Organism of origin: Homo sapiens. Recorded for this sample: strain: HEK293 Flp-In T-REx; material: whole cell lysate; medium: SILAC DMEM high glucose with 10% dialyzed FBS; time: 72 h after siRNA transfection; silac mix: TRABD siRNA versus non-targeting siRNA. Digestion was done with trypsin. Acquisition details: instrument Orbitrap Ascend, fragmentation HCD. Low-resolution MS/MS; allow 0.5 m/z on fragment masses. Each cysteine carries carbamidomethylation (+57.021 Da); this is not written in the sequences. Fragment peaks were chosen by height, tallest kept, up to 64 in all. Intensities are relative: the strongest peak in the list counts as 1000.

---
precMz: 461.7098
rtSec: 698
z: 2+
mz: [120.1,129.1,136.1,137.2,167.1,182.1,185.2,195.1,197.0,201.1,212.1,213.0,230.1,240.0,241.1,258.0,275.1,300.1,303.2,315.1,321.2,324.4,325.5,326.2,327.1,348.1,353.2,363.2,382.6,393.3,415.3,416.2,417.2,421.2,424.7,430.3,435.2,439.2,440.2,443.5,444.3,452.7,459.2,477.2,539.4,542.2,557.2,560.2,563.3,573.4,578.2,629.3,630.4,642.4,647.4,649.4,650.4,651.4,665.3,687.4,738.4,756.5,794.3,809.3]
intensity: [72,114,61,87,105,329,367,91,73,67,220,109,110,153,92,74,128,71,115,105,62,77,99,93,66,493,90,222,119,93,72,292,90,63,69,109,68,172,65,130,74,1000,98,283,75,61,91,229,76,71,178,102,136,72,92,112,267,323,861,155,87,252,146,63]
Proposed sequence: QESTEYR(+10.01)
Match probability: 99%
Modifications: a heavy SILAC label on R7 | Error: -1.8 ppm | Matched intensity: 43% | Cleavages seen: 6 of 6 | Species: Homo sapiens
Interpreted peaks: 185.2 is y1, 348.1 is y2, 477.2 is y3, 578.2 is y4, 665.3 is y5, 794.3 is y6, 258.0 is b2, 738.4 is b6, 167.1 is y1-H2O, 459.2 is y3-H2O, 560.2 is y4-H2O, 240.0 is b2-H2O, 557.2 is b5-H2O, 230.1 is a2, 452.7 is parent-H2O++, 136.1 is imm Y